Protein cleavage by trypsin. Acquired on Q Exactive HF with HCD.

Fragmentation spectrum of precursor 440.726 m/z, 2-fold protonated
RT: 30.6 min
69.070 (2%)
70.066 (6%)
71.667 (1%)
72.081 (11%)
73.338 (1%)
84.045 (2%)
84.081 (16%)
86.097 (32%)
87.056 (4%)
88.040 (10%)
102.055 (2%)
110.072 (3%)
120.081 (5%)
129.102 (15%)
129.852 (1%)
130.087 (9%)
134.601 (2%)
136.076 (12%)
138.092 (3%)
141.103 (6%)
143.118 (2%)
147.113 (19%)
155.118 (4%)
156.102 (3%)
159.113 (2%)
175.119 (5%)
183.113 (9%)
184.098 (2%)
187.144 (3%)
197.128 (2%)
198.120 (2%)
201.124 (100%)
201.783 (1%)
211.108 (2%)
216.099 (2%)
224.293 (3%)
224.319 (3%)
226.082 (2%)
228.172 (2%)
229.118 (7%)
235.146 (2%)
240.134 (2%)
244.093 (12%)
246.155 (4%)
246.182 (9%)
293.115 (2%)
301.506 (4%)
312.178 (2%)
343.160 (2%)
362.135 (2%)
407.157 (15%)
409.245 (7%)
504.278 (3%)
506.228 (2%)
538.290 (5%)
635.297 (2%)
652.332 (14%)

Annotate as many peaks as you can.
147.113 y1
246.182 y2
409.245 y3
538.290 y4
652.332 y5
229.118 b2
343.160 b3
129.102 y1-H2O
130.087 y1-NH3
228.172 y2-H2O
211.108 b2-H2O
88.040 a1
201.124 a2
216.099 int NE-CO
226.082 int NE-H2O
244.093 int NE
293.115 int EY
407.157 int NEY
506.228 int NEYV
72.081 Imm-V
84.045 Imm-E-H2O
84.081 Imm-K-NH3
86.097 Imm-L/I
87.056 Imm-N
102.055 Imm-E
136.076 Imm-Y

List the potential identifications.
DLNEYVK
Conf.: 0.99